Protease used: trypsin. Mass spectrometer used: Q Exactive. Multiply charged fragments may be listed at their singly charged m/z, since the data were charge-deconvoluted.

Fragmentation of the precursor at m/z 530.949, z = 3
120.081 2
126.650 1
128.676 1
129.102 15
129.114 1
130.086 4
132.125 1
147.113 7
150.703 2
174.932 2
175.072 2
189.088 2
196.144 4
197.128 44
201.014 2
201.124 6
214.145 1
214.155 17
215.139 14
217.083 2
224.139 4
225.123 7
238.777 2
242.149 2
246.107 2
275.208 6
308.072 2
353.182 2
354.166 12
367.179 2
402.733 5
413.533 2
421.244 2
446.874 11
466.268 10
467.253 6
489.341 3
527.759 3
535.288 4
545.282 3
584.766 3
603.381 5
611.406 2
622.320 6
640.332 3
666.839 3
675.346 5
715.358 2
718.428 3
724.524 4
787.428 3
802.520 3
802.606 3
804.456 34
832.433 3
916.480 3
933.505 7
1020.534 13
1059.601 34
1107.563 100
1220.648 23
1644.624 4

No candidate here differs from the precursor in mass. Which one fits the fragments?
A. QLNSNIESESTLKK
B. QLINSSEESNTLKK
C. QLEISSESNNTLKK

Answer C: QLEISSESNNTLKK.

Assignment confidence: 0.99
Fragment matches: y1 147.113, y2 275.208, y4 489.341, y5 603.381, y7 804.456, y7++ 402.733, y8 933.505, y8++ 467.253, y9 1020.534, y10 1107.563, y11 1220.648, y12++ 675.346, b2 242.149, y1-H2O 129.102, y1-NH3 130.086, y7-NH3 787.428, y8-NH3 916.480, y10-H2O++ 545.282, y12-NH3++ 666.839, b2-H2O 224.139, b2-NH3 225.123, b3-H2O 353.182, b3-NH3 354.166, b4-H2O 466.268, b6-H2O 640.332, a2 214.155, internal-SS 175.072, internal-SE-CO 189.088, internal-TL-H2O 197.128, internal-IS 201.124, internal-TL 215.139, internal-SE 217.083